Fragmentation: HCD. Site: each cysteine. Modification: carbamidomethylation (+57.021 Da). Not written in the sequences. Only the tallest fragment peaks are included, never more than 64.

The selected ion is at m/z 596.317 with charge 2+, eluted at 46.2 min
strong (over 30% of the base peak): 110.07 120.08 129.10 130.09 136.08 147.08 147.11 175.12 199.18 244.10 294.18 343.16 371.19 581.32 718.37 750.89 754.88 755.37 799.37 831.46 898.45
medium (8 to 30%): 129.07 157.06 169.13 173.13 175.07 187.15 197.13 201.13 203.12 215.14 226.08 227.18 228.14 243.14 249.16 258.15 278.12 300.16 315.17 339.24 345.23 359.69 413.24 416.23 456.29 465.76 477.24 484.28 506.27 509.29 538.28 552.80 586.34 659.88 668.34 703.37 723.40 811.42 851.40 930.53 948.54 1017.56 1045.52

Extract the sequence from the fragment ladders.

The precursor ion (m/z 596.317, charge 2+) has a neutral mass of 1190.619 Da.

y series | from C-terminus | start H2O + H+ (19.018):
y1 147.11: +128.09 = K
y2 294.18: +147.07 = F
y(n) 581.32: +287.14 = a gap, perhaps M + R, or T + W
y(n) 718.37: +137.05 = H
y(n) 831.46: +113.09 = L/I
y(n) 930.53: +99.07 = V
y(n) 1017.56: +87.03 = S
Last y ion to MH+: 174.07 = a mass that would fit S + S

b ladder, starting at 1.007 for a proton, read from the N-terminus:
b2 175.07: +174.06 = a mass that would fit S + S
b(n) 668.34: +493.27 = residues not identified by this step
b(n) 799.37: +131.03 = M
b(n) 898.45: +99.08 = V
b(n) 1045.52: +147.07 = F
Going from the last b ion to the whole peptide (MH+ minus water): 128.10 = K

Between the cleavages of b 668.34 and y 581.32, by the precursor mass: 57.03 = G

Sequence with mass gaps: [174.06 Da]SVLHGMVFK. L = Leu or Ile.

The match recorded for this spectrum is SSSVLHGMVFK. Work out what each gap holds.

174.06 Da is SS, whose residues add up to 174.064.
Peptide mass: 1190.612 Da (calculated).

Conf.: 99%
Fragment matches: 120.08 (imm(F)), 718.37 (y6), 129.10 (y1-18), 831.46 (y7), 244.10 (b3-18), 147.11 (y1), 581.32 (y5), 343.16 (b4-18), 110.07 (imm(H)), 130.09 (y1-17), 294.18 (y2), 898.45 (b9), 799.37 (b8), 147.08 (a2), 175.07 (b2), 416.23 (y7(2+)), 509.29 (y9(2+)), 930.53 (y8), 359.69 (y6(2+)), 1017.56 (y9), 465.76 (y8(2+)), 668.34 (b7), 1045.52 (b10), 157.06 (b2-18), 552.80 (y10(2+))